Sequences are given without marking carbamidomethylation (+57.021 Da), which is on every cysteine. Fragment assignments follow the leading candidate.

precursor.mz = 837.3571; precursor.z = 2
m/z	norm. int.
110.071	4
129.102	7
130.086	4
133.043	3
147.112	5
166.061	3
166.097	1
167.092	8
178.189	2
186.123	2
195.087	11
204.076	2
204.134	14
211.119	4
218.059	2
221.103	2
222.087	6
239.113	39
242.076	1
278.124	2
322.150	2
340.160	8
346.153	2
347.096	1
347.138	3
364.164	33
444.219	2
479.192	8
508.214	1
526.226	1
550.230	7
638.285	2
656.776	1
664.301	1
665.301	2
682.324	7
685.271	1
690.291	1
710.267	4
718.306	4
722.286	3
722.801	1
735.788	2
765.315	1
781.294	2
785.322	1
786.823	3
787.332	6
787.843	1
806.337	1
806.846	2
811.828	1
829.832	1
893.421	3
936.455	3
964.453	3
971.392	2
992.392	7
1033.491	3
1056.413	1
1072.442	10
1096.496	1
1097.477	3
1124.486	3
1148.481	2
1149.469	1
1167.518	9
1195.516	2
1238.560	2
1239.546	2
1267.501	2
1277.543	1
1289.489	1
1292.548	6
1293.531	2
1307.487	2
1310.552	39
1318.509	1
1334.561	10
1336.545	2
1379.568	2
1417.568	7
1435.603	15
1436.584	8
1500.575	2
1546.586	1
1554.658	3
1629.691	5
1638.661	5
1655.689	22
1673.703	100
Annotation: 110.071: immonium H, 129.102: y1-H2O, 130.086: y1-NH3, 133.043: immonium C(cam), 147.112: y1, 186.123: y2-H2O, 204.134: y2, 211.119: a2, 218.059: internal CG, 221.103: b2-H2O, 239.113: b2, 322.150: b3-H2O, 340.160: b3, 346.153: y3-H2O, 347.138: y3-NH3, 364.164: y3, 444.219: internal TGER, 479.192: y4, 508.214: b5-H2O, 526.226: b5, 550.230: y5, 665.301: b6-NH3, 682.324: b6, 710.267: y6, 718.306: y13^2+, 735.788: b13^2+, 781.294: y7, 893.421: b8, 964.453: b9, 992.392: y9, 1096.496: a10, 1124.486: b10, 1148.481: y10, 1195.516: b11, 1277.543: y11, 1292.548: b12-H2O, 1293.531: b12-NH3, 1310.552: b12, 1334.561: y12, 1435.603: y13, 1554.658: y14-H2O, 1673.703: precursor
Likeliest peptide: THTGERPNACADCGK
Reliability: 0.99
PTMs: only the fixed ones; Mass error: -3.0 ppm; Share of listed intensity explained: 70%; Cleavages seen: 12 of 14; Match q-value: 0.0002; Neutral mass: 1672.700 Da; Stretches of unproven order: T1-H2, P7-N8

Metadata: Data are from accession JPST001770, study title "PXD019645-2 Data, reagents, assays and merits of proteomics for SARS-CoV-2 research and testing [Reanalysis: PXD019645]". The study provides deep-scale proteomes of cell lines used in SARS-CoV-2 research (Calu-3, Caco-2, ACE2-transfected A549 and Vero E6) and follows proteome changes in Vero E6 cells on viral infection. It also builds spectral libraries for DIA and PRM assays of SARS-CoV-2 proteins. Cleavage enzyme: trypsin. The data come from Orbitrap Fusion Lumos.